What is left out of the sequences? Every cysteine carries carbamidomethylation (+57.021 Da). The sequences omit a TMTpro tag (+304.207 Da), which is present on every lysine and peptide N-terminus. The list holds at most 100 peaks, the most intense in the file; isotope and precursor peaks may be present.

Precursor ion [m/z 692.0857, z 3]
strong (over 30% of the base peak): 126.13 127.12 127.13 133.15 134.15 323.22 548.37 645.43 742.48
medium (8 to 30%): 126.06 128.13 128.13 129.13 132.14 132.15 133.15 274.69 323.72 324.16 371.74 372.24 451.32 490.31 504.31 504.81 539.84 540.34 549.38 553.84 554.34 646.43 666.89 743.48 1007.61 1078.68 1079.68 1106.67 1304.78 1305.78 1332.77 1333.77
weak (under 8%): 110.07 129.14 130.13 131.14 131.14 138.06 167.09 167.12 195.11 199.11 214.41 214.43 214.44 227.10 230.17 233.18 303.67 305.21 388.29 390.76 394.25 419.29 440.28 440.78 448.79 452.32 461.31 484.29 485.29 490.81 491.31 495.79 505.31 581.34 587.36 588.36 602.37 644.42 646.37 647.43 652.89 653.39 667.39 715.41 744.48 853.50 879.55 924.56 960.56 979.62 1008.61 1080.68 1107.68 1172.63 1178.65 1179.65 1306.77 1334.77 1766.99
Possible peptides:
1) RPHIAQVPEPPPK, 0.99
Elemental formula: C83[13C]14H158N22[15N]4O23 | Error: +0.4 ppm | Matched intensity: 87% | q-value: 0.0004 | Taxon: Homo sapiens | Order taken from the database: P2-A5
Interpreted peaks: 110.07 imm(H), 126.13 reporter, 127.12 reporter, 127.13 reporter, 128.13 reporter, 128.13 reporter, 129.13 reporter, 129.14 reporter, 130.13 reporter, 131.14 reporter, 131.14 reporter, 132.14 reporter, 132.15 reporter, 133.15 reporter, 133.15 reporter, 134.15 reporter, 167.12 internal-PP-CO, 195.11 internal-PP, 199.11 internal-PE-CO, 227.10 internal-PE, 274.69 y(2) 2+, 305.21 intact tag, 323.22 y(3) 2+, 323.72 y(3) 2+ iso1, 324.16 internal-PEP, 371.74 y(4) 2+, 372.24 y(4) 2+ iso1, 440.28 b(5) 2+, 440.78 b(5) 2+ iso1, 451.32 y(1), 452.32 y(1) iso1, 461.31 b(1), 495.79 b(6)-NH3 2+, 504.31 b(6) 2+, 504.81 b(6) 2+ iso1, 505.31 b(6) 2+ iso2, 548.37 y(2), 549.38 y(2) iso1, 553.84 b(7) 2+, 554.34 b(7) 2+ iso1, 602.37 b(8) 2+, 645.43 y(3), 646.43 y(3) iso1, 647.43 y(3) iso2, 666.89 b(9) 2+, 667.39 b(9) 2+ iso1, 715.41 b(10) 2+, 742.48 y(4), 743.48 y(4) iso1, 744.48 y(4) iso2, 853.50 y(5)-H2O, 879.55 b(5), 1007.61 b(6), 1008.61 b(6) iso1, 1078.68 a(7), 1079.68 a(7) iso1, 1080.68 a(7) iso2, 1106.67 b(7), 1107.68 b(7) iso1, 1304.78 a(9), 1305.78 a(9) iso1, 1332.77 b(9), 1333.77 b(9) iso1, 1334.77 b(9) iso2

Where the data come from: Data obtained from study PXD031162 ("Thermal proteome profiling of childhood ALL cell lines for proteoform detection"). The sample material stems from Homo sapiens. Experimental condition: material: cells; health: childhood B cell precursor acute lymphoblastic leukemia; extract: soluble protein after heat treatment; fraction: 56. Enzymatic digestion was performed using trypsin. MS/MS on Q Exactive HF, fragmentation by HCD.